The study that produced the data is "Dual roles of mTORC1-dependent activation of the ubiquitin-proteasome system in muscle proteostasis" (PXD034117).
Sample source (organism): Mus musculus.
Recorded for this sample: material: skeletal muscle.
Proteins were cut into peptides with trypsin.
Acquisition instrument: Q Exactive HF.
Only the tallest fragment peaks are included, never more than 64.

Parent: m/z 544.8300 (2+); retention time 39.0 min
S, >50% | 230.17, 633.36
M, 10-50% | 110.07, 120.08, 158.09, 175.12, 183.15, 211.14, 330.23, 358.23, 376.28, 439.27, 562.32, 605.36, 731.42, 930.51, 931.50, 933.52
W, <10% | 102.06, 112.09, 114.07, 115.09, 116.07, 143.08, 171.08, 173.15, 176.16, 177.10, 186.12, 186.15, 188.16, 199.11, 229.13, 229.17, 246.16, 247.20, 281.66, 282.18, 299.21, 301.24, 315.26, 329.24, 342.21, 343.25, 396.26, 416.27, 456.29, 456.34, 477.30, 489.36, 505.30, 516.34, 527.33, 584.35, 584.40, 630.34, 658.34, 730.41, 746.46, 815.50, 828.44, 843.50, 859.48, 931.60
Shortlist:
1. (+229.16)-QFGAPLAR, fairly high
Modified residues: a TMT 6/10/11-plex tag on the N-terminus
Formula: C47[13C]4H82N13[15N]O12
Calculated mass: 1087.6341 Da
Error: +10.4 ppm
Matched intensity: 65%
From protein: Isobutyryl-CoA dehydrogenase, mitochondrial (Acad8, Q9D7B6)
Measured neutral mass: 1087.645 Da
Order not fixed by the main ion series: none
Matched peaks: 230.17 = intact tag, 633.36 = b4, 175.12 = y1, 562.32 = b3, 358.23 = b1, 439.27 = y4-17, 731.42 = y7, 158.09 = y1-17, 605.36 = a4, 183.15 = PL-28 internal, 330.23 = a1, 120.08 = F immonium, 211.14 = PL internal, 282.18 = APL internal, 229.13 = y2-17, 456.29 = y4, 584.35 = y6, 112.09 = R-17 immonium, 843.50 = b6, 815.50 = a6, 730.41 = b5, 505.30 = b2, 477.30 = a2, 527.33 = y5, 246.16 = y2, 342.21 = y3-17